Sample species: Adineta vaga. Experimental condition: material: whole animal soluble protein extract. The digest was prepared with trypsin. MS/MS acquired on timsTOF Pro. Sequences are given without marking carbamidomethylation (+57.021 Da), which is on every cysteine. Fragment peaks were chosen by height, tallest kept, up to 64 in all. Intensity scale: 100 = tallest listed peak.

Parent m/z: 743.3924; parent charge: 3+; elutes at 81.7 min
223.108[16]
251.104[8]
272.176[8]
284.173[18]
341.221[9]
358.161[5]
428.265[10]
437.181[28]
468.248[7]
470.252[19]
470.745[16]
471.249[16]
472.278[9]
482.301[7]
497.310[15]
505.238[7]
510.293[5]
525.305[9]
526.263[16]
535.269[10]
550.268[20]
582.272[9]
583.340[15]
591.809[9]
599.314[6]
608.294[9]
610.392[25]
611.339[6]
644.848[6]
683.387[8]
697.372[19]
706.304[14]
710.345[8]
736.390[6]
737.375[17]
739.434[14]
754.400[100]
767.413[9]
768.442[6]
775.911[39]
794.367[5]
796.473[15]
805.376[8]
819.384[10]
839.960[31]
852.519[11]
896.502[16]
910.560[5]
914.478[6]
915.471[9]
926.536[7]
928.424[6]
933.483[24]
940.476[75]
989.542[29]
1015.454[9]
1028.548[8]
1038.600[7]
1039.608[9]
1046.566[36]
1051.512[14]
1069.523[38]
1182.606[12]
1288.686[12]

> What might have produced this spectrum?
SYWLKPGTLIEWGNLWHK, 0.99

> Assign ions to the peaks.
754.400 = y6, 940.476 = y7, 775.911 = y13++, 1069.523 = y8, 1046.566 = b9, 839.960 = y14++, 989.542 = y16++, 437.181 = b3, 933.483 = b8, 550.268 = b4, 697.372 = y5, 470.252 = y3, 284.173 = y2, 526.263 = y8-H2O++, 223.108 = a2, 896.502 = y15++, 471.249 = y7++ M+1, 470.745 = y7++, 583.340 = y4, 1051.512 = y8-H2O, 1182.606 = y9, 1288.686 = b11, 428.265 = internal WLK, 535.269 = y8++, 591.809 = y9++, 915.471 = b8-H2O, 1028.548 = b9-H2O, 251.104 = b2, 482.301 = internal PGTLI, 611.339 = internal PGTLIE, 644.848 = b11++

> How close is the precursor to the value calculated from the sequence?
Error in ppm: -1.1 (calculated m/z 743.3932).